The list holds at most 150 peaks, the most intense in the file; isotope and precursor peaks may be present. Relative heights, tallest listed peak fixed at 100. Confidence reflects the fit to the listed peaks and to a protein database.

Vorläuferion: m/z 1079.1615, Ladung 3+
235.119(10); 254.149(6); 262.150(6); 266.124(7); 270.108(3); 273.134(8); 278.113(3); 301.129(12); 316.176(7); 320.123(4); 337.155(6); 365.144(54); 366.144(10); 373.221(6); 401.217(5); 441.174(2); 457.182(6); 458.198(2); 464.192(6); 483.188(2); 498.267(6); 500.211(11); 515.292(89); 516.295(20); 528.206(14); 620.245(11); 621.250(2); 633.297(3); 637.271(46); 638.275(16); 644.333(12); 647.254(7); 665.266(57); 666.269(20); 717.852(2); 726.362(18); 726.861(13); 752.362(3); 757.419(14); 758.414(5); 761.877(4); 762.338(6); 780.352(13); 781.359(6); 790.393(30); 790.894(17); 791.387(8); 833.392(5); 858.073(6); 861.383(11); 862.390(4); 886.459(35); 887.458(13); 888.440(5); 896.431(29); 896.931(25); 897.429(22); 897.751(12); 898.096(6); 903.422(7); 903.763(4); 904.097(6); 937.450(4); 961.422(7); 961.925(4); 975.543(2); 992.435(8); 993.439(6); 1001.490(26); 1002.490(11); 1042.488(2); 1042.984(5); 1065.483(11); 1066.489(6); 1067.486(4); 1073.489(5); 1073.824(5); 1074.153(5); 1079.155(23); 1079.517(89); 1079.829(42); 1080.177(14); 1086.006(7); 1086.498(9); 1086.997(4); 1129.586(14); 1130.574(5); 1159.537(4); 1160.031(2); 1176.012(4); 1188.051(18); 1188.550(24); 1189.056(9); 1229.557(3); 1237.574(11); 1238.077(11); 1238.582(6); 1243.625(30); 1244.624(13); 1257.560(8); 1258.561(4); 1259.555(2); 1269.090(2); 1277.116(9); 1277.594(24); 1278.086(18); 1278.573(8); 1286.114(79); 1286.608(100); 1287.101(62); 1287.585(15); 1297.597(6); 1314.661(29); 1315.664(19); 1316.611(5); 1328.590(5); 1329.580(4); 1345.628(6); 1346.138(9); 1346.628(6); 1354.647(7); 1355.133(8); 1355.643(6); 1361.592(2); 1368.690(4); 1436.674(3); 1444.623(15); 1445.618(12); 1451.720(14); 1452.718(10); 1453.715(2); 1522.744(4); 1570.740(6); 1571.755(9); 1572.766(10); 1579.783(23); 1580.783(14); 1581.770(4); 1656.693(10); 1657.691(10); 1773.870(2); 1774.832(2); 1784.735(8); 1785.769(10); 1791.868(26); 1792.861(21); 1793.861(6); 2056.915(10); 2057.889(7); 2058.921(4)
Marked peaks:
262.150,y2 +SR
515.292,y5 +PGV
644.333,y6 +E
757.419,y7 +L
886.459,y8 +E
1001.490,y9 +D
1129.586,y10 +K
1243.625,y11 +N
1314.661,y12 +A
1451.720,y13 +H
726.362,y13 2+
1522.744,y14 +A
761.877,y14 2+
1579.783,y15 +G
790.393,y15 2+
1791.868,y17 +PD
896.431,y17 2+
1042.488,y19 2+ +YE
1086.006,y20 2+ +S
1159.537,y21 2+ +F
1188.051,y22 2+ +G
1237.574,y23 2+ +V
1286.114,y24 2+ +P
1354.647,y25 2+ +H
365.144,b3 +SNY
528.206,b4 +Y
665.266,b5 +H
861.383,b7 +PV
1065.483,b9 +GF
1444.623,b12 +SYE
1656.693,b14 +PD
1784.735,b16 +GA
961.422,b17 2+ +H
401.217,y4-NH3
498.267,y5-NH3
717.852,y13-NH3 2+
1773.870,y17-H2O
1774.832,y17-NH3
1277.116,y24-H2O 2+
1277.594,y24-NH3 2+
1345.628,y25-H2O 2+
647.254,b5-H2O
762.338,b13-H2O 2+
1287.585,b23-H2O 2+
337.155,a3
500.211,a4
637.271,a5
833.392,a7
1073.489,prec-NH3 3+
1079.155,prec 3+
235.119,internal HP
254.149,internal PVG
266.124,internal GAH
270.108,internal PDG
273.134,internal YH-CO
278.113,internal NY
301.129,internal YH
441.174,internal NYY
464.192,internal YYH
366.144,b3 iso1
516.295,y5 iso1
638.275,a5 iso1
666.269,b5 iso1
726.861,y13 2+ iso1
790.894,y15 2+ iso1
862.390,b7 iso1
887.458,y8 iso1
896.931,y17 2+ iso1
897.429,y17 2+ iso2
961.925,b17 2+ iso1
1002.490,y9 iso1
1042.984,y19 2+ iso1
1066.489,b9 iso1
1067.486,b9 iso2
1073.824,prec-NH3 3+ iso1
1074.153,prec-NH3 3+ iso2
1160.031,y21 2+ iso1
1188.550,y22 2+ iso1
1189.056,y22 2+ iso2
1238.077,y23 2+ iso1
1238.582,y23 2+ iso2
1244.624,y11 iso1
1278.086,y24-NH3 2+ iso1
1286.608,y24 2+ iso1
1287.101,y24 2+ iso2
1315.664,y12 iso1
1346.138,y25-H2O 2+ iso1
1445.618,b12 iso1
1452.718,y13 iso1
1453.715,y13 iso2
1580.783,y15 iso1
1657.691,b14 iso1
1792.861,y17 iso1
1793.861,y17 iso2
Call: SNYYHPVGFSYEPDGAHANKDELEPGVSR
Probability correct: 0.99
Modifications: none | Precursor error: -0.5 ppm | Matched intensity: 77% | Residues whose order the peaks leave open: S1-Y3, Y11-E12, P13-D14, P25-V27, S28-R29

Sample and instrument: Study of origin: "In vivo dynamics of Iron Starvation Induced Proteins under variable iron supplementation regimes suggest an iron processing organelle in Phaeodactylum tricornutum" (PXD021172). The sample analysed here came from Phaeodactylum tricornutum. The sample: material: cells. Proteins were digested with trypsin. The data come from Q Exactive Plus.